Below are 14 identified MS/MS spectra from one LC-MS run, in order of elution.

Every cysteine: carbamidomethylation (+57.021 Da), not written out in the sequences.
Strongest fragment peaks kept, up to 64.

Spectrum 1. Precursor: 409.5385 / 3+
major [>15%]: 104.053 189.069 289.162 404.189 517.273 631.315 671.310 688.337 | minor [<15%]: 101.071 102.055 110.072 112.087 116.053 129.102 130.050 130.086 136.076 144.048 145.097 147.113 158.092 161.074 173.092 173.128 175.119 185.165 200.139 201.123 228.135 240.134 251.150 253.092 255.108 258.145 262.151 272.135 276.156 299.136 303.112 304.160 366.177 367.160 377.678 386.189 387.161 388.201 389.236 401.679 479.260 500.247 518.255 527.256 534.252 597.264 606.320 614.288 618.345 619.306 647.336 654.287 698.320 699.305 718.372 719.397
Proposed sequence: LHDIETENQK (90%)
Marked peaks:
147.113: y1
518.255: y4
619.306: y5
251.150: b2
366.177: b3
479.260: b4
240.134: b4++
129.102: y1-H2O
130.086: y1-NH3
258.145: y2-NH3
500.247: y4-H2O
101.071: imm. Q
102.055: imm. E
110.072: imm. H

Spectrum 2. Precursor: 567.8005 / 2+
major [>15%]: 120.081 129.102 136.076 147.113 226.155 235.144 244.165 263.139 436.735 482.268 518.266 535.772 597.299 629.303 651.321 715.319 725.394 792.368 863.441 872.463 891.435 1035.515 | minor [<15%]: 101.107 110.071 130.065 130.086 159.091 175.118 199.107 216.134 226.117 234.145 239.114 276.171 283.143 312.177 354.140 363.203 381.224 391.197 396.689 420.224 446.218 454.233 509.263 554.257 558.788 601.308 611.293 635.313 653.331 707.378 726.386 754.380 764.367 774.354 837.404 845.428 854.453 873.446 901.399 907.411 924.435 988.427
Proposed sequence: VYFKDTHPK (99%)
Marked peaks:
147.113: y1
244.165: y2
381.224: y3
482.268: y4
597.299: y5
725.394: y6
363.203: y6++
872.463: y7
436.735: y7++
518.266: y8++
263.139: b2
653.331: b5
754.380: b6
891.435: b7
446.218: b7++
129.102: y1-H2O
130.086: y1-NH3
226.155: y2-H2O
707.378: y6-H2O
854.453: y7-H2O
509.263: y8-H2O++
635.313: b5-H2O
235.144: a2
726.386: a6
863.441: a7
239.114: int TH
276.171: int FK
354.140: int DTH
391.197: int FKD
554.257: int YFKD
101.107: imm. K
110.071: imm. H
120.081: imm. F
136.076: imm. Y
Apparently also in the isolation window: RAPQM[Oxidation]DWSK/2 at m/z 567.77, with y2 234.145, y3 420.224, b6 715.319, b7 901.399, b8 988.427

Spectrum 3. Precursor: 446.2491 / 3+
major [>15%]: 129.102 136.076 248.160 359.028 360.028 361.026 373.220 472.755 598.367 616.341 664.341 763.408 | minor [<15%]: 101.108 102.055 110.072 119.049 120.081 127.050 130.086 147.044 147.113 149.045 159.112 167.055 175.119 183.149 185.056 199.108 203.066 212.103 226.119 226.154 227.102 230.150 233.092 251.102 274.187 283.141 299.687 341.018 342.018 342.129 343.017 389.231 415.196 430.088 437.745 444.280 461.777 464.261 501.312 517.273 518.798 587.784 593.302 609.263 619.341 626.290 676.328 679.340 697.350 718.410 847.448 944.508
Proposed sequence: GDKNPNIPKPTR (90%)
Marked peaks:
175.119: y1
373.220: y3
501.312: y4
598.367: y5
299.687: y5++
461.777: y8++
518.798: y9++
415.196: b4
626.290: b6
283.141: b3-H2O
609.263: b6-NH3
101.108: imm. K

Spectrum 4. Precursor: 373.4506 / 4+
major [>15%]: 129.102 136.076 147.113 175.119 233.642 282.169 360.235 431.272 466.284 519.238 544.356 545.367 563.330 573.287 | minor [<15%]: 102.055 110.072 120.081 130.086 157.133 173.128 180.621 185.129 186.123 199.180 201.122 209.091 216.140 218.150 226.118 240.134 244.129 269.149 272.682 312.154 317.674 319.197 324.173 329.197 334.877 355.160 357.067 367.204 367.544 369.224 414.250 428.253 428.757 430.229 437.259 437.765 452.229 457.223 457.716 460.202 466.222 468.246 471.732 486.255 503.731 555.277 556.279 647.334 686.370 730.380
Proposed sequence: KLEDDRSSLQTAK (90%)
Marked peaks:
147.113: y1
218.150: y2
319.197: y3
486.255: b4
466.222: b8++
129.102: y1-H2O
130.086: y1-NH3
201.122: y2-NH3
430.229: y4-NH3
468.246: b4-H2O
457.223: b8-H2O++
457.716: b8-NH3++
102.055: imm. E

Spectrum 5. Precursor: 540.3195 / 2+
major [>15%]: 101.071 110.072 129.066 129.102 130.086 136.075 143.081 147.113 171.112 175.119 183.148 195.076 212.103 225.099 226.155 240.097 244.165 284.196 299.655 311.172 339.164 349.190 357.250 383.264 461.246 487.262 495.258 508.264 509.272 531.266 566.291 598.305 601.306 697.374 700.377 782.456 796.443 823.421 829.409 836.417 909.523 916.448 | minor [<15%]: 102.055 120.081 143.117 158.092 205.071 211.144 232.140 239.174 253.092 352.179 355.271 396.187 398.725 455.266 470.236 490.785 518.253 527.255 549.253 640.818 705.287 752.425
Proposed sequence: VALVVHSGAAR (99%)
Marked peaks:
175.119: y1
461.246: y5
598.305: y6
299.655: y6++
697.374: y7
349.190: y7++
796.443: y8
398.725: y8++
909.523: y9
455.266: y9++
490.785: y10++
171.112: b2
284.196: b3
383.264: b4
158.092: y1-NH3
143.117: a2
355.271: a4
110.072: imm. H

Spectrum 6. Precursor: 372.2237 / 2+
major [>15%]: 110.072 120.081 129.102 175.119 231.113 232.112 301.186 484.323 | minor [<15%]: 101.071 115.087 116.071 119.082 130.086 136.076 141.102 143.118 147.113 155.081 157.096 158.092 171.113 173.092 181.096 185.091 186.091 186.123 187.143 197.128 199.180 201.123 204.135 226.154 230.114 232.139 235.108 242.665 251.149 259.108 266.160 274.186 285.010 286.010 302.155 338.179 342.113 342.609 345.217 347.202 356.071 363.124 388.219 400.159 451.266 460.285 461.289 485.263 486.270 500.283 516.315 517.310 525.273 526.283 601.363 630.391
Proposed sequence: KLNSPGK (90%)
Marked peaks:
147.113: y1
204.135: y2
301.186: y3
388.219: y4
129.102: y1-H2O
130.086: y1-NH3
186.123: y2-H2O

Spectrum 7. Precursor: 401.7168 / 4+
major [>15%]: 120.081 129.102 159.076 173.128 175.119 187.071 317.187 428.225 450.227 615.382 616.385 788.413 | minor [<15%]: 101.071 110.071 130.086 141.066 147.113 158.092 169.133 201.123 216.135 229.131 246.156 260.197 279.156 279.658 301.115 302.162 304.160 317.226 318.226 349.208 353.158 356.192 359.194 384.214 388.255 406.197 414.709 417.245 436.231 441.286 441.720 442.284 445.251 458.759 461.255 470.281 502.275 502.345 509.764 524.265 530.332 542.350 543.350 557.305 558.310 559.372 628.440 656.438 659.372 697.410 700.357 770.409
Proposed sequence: TNHPLHQAFLQAAR (99%)
Marked peaks:
175.119: y1
246.156: y2
445.251: y4
353.158: b3
700.357: b6
414.709: b7++
450.227: b8++
158.092: y1-NH3
229.131: y2-NH3
428.225: y4-NH3
406.197: b7-NH3++
101.071: imm. Q
110.071: imm. H
120.081: imm. F

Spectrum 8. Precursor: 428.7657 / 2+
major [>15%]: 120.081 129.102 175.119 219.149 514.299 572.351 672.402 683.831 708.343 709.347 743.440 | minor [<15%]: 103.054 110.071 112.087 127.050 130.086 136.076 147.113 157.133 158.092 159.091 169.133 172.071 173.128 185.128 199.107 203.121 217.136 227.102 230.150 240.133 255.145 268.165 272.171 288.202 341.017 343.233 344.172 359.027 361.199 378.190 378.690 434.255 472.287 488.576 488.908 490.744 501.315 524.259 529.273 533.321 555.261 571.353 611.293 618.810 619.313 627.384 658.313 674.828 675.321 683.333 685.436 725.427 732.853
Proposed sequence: TKLEPIR (85%); or anything else (15%)
Marked peaks:
175.119: y1
288.202: y2
514.299: y4
627.384: y5
230.150: b2
343.233: b3
158.092: y1-NH3
112.087: imm. R-NH3

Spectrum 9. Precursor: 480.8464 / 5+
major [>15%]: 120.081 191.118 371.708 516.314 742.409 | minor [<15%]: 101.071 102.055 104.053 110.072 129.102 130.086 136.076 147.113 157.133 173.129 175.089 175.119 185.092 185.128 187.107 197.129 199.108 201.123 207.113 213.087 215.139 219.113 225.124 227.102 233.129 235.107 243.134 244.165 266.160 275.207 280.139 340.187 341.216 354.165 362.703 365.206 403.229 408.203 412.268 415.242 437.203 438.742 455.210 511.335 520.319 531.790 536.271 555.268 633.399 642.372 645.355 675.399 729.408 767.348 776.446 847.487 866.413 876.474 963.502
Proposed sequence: ELETVAAHQFPDVSFSMVHKK (99%)
Marked peaks:
147.113: y1
275.207: y2
412.268: y3
511.335: y4
642.372: y5
729.408: y6
365.206: y6++
876.474: y7
438.742: y7++
963.502: y8
531.790: y9++
243.134: b2
129.102: y1-H2O
130.086: y1-NH3
225.124: b2-H2O
354.165: b3-H2O
455.210: b4-H2O
555.268: b10-NH3++
102.055: a1
215.139: a2
280.139: int AAH
101.071: imm. Q
104.053: imm. M
110.072: imm. H
120.081: imm. F
Apparently also in the isolation window: AFPELLDR/2 at m/z 480.76, with y1 175.119, b2 219.113, y3 403.229, y4 516.314, y5 645.355, y6 742.409

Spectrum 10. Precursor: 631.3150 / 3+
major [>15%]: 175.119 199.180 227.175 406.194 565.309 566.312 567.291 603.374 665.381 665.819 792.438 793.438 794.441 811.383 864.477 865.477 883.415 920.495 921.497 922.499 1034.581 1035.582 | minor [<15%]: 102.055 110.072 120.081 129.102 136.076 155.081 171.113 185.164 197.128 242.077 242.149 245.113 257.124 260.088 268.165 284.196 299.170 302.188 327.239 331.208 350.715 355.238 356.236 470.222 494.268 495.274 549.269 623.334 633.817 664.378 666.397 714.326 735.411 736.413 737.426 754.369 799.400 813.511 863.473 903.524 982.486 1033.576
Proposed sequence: HLQMLMEVVPPEKDPE (90%)
Marked peaks:
245.113: y2
714.326: y6
811.383: y7
406.194: y7++
623.334: b5
754.369: b6
883.415: b7
982.486: b8
470.222: y4-H2O
102.055: imm. E
110.072: imm. H
Apparently also in the isolation window: LLLGAGAVAYGVR/2 at m/z 630.38, with y1 175.119, b2 227.175, y3 331.208, y4 494.268, y5 565.309, y6 664.378, y7 735.411, y8 792.438, y9 863.473, y10 920.495, y11 1033.576

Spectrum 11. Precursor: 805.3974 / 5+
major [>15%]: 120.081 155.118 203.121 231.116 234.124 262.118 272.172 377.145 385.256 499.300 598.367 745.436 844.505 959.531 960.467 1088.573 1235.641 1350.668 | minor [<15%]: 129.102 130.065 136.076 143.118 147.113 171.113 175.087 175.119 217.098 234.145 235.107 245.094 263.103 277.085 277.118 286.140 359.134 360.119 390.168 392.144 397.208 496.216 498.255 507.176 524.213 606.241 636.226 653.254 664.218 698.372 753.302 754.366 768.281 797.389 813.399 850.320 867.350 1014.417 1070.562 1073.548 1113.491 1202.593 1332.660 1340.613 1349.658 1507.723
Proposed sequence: VMAVDALASSHPLSSPADEIKTPDQIM[Oxidation]ELFDSITYSK (90%)
Marked peaks:
147.113: y1
234.145: y2
397.208: y3
498.255: y4
698.372: y6
813.399: y7
960.467: y8
1073.548: y9
1202.593: y10
231.116: b2
129.102: y1-H2O
203.121: a2
120.081: imm. F
136.076: imm. Y
Apparently also in the isolation window: NFDFEDVFVNIPR/2 at m/z 806.39, with y1 175.119, b2 262.118, y2 272.172, b3 377.145, y3 385.256, y4 499.300, b4 524.213, y5 598.367, b5 653.254, y6 745.436, b6 768.281, y7 844.505, b7 867.350, y8 959.531, b8 1014.417, y9 1088.573, b9 1113.491, y10 1235.641, b11 1340.613, y11 1350.668

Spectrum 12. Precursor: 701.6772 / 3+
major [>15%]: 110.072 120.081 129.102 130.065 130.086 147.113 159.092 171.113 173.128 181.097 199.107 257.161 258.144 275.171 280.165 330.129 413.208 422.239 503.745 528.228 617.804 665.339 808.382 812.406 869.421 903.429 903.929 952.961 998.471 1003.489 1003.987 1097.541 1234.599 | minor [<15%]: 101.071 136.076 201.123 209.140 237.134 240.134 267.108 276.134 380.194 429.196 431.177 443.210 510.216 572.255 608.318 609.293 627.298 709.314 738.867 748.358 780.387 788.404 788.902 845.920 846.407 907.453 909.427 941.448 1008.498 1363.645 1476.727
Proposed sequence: PTVDDVLEHVGEFGWFQK (99%)
Marked peaks:
147.113: y1
275.171: y2
422.239: y3
608.318: y4
665.339: y5
812.406: y6
941.448: y7
998.471: y8
1097.541: y9
1234.599: y10
617.804: y10++
1363.645: y11
1476.727: y12
738.867: y12++
788.404: y13++
845.920: y14++
903.429: y15++
952.961: y16++
1003.489: y17++
199.107: b2
528.228: b5
627.298: b6
869.421: b8
503.745: b9++
748.358: b14++
129.102: y1-H2O
130.086: y1-NH3
257.161: y2-H2O
258.144: y2-NH3
181.097: b2-H2O
280.165: b3-H2O
510.216: b5-H2O
609.293: b6-H2O
171.113: a2
173.128: int TV-CO
201.123: int TV
209.140: int HV-CO
237.134: int HV
267.108: int EH
276.134: int FQ
330.129: int VDD
380.194: int LEH
429.196: int VDDV
431.177: int TVDD
443.210: int DDVL
101.071: imm. Q
110.072: imm. H
120.081: imm. F
159.092: imm. W
788.902: y13++ isotope
903.929: y15++ isotope
1003.987: y17++ isotope

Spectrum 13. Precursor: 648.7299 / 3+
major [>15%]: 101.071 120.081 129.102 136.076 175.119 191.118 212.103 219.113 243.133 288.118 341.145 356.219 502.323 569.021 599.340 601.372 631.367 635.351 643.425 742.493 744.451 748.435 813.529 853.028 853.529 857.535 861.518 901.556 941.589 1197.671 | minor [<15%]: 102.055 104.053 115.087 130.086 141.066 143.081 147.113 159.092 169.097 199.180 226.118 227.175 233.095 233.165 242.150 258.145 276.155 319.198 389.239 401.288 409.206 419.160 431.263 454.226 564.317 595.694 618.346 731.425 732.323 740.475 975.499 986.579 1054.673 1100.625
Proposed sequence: AAPPQLQALLQAVNKLLR (99%)
Marked peaks:
175.119: y1
401.288: y3
643.425: y5
742.493: y6
813.529: y7
941.589: y8
1054.673: y9
740.475: y13++
853.028: y15++
569.021: y15+++
901.556: y16++
601.372: y16+++
143.081: b2
115.087: a2
101.071: imm. Q
853.529: y15++ isotope
Apparently also in the isolation window: AFMTADLPNELIELLEK/3 at m/z 649.68, with y1 147.113, b2 219.113, y2 276.155, y3 389.239, y4 502.323, y5 631.367, y6 744.451, y7 857.535, y8 986.579, y9 1100.625, y10 1197.671

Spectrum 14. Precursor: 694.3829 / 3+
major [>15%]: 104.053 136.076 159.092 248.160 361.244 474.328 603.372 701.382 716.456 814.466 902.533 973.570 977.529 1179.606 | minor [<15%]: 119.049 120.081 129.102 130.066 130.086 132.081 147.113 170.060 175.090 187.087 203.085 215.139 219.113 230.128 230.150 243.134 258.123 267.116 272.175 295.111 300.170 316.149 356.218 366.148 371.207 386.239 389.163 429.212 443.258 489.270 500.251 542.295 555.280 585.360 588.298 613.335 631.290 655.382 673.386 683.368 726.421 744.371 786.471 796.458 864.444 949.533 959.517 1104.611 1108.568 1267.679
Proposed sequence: KGSISDLLYMAWLEILTK (99%)
Marked peaks:
147.113: y1
248.160: y2
361.244: y3
474.328: y4
603.372: y5
716.456: y6
902.533: y7
973.570: y8
1104.611: y9
1267.679: y10
386.239: b4
588.298: b6
701.382: b7
814.466: b8
977.529: b9
489.270: b9++
1108.568: b10
1179.606: b11
129.102: y1-H2O
130.086: y1-NH3
230.150: y2-H2O
585.360: y5-H2O
443.258: y7-NH3++
683.368: b7-H2O
796.458: b8-H2O
959.517: b9-H2O
673.386: a7
786.471: a8
949.533: a9
175.090: int MA-CO
203.085: int MA
215.139: int LT
230.128: int AW-CO
243.134: int LE
258.123: int AW
267.116: int YM-CO
272.175: int WL-CO
295.111: int YM
300.170: int WL
316.149: int ISD
356.218: int LEI
366.148: int YMA
371.207: int AWL
389.163: int MAW
429.212: int WLE
500.251: int AWLE
542.295: int WLEI
104.053: imm. M
136.076: imm. Y
159.092: imm. W

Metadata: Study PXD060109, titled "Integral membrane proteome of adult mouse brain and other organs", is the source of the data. Sampled organism(s): Mus musculus. Conditions of this sample: genotype: wild type; material: kidney; extract: integral membrane fraction (carbonate-extracted); time: adult. The digest was prepared with trypsin.